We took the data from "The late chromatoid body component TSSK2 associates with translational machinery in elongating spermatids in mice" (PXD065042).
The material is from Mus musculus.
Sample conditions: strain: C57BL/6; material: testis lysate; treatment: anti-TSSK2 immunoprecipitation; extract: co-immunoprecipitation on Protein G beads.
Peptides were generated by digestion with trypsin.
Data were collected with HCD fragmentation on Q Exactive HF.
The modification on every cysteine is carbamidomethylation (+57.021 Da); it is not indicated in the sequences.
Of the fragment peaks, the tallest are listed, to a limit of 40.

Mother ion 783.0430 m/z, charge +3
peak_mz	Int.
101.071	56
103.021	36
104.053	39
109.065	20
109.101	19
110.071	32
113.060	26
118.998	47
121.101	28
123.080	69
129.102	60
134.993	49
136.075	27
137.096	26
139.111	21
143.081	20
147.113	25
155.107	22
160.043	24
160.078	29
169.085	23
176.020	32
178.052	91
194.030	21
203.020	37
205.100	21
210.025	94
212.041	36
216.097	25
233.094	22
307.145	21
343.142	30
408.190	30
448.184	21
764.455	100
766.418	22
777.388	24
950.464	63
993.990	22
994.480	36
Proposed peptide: MTQSPSSMYASLGERVTITCK - 0.90
Mods: only the fixed ones | Molecular formula: C97H163N27O34S3 | Precursor error: +2.3 ppm | Bonds covered: 6 of 20 | Measured neutral mass: 2346.107 Da | Residues whose order the peaks leave open: M1-T2, P5-I18
Fragment assignments:
Imm-Q	101.071
Imm-M	104.053
y1-H2O	129.102
Imm-Y	136.075
y1	147.113
a2	205.100
b2	233.094
y2	307.145
b3-H2O	343.142
y3	408.190
b4	448.184
y17++	950.464
y18++	993.990